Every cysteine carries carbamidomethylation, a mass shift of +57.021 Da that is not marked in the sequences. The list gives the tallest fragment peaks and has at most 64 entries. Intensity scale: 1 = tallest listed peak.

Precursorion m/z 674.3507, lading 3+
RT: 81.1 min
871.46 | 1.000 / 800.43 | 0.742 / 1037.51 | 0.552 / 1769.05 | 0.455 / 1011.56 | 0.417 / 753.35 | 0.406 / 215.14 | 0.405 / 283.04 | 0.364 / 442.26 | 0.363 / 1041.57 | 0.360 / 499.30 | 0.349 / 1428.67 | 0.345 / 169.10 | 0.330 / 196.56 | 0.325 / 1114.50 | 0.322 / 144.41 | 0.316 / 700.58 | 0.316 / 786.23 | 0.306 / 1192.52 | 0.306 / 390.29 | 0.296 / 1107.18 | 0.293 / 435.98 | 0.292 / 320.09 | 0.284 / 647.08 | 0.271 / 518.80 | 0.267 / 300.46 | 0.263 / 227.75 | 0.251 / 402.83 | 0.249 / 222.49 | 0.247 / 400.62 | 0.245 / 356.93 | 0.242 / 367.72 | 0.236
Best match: RTIQTAEALGVQYEQWK, 0.90
PTMs: none; Monoisotopic mass: 2020.0378 Da; Error: -3.7 ppm; Share of listed intensity explained: 30%; Backbone bonds with an ion: 6 of 16; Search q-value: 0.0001; Measured neutral mass: 2020.030 Da; Order not shown by the fragments: R1-Q4, T5-E7, V11-Q12, Y13-K17
Identified fragments: 753.35 (y5), 1037.51 (y8), 499.30 (b4), 800.43 (b7), 871.46 (b8), 1041.57 (b10)

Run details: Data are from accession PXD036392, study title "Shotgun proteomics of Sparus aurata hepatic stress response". organism=Sparus aurata. Digestion of the proteins employed trypsin. Mass spectrometer: Q Exactive.